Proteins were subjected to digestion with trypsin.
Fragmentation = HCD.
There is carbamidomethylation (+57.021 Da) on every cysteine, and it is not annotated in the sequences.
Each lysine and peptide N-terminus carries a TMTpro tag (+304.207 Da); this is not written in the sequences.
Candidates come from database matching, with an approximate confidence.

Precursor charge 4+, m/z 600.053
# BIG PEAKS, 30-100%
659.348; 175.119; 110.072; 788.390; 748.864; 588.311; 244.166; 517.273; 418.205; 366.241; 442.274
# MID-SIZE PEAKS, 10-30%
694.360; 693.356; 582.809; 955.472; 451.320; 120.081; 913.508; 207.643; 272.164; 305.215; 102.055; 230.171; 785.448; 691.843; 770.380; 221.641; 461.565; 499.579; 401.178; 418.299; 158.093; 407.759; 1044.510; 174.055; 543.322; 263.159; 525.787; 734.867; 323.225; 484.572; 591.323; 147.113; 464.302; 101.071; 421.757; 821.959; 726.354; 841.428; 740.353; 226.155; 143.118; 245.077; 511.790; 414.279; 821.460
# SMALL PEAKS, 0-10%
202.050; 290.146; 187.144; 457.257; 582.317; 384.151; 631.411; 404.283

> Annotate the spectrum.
[(101.071, "immonium Q"), (102.055, "immonium E"), (110.072, "immonium H"), (158.093, "y1-NH3"), (175.119, "y1"), (221.641, "b1²⁺"), (263.159, "b2-H2O²⁺"), (272.164, "b2²⁺"), (290.146, "y2"), (305.215, "whole tag"), (401.178, "y3-NH3"), (414.279, "a1"), (418.205, "y3"), (442.274, "b1"), (457.257, "b5²⁺"), (461.565, "b8³⁺"), (499.579, "b9³⁺"), (517.273, "y4"), (525.787, "b6²⁺"), (543.322, "b2"), (582.809, "b7²⁺"), (588.311, "y5"), (659.348, "y6"), (691.843, "b8²⁺"), (740.353, "b9-NH3²⁺"), (748.864, "b9²⁺"), (770.380, "y7-H2O"), (785.448, "b4"), (788.390, "y7"), (913.508, "b5")]

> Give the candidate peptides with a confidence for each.
1. HTLEQHNW(+31.99)NIEAAVQDR (very likely)

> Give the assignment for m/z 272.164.
m/z 272.164 is b2²⁺: the first 2 residues (HT), charge 2+.

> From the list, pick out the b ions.
b1, b2, b4, b5, b6, b7, b8 and b9.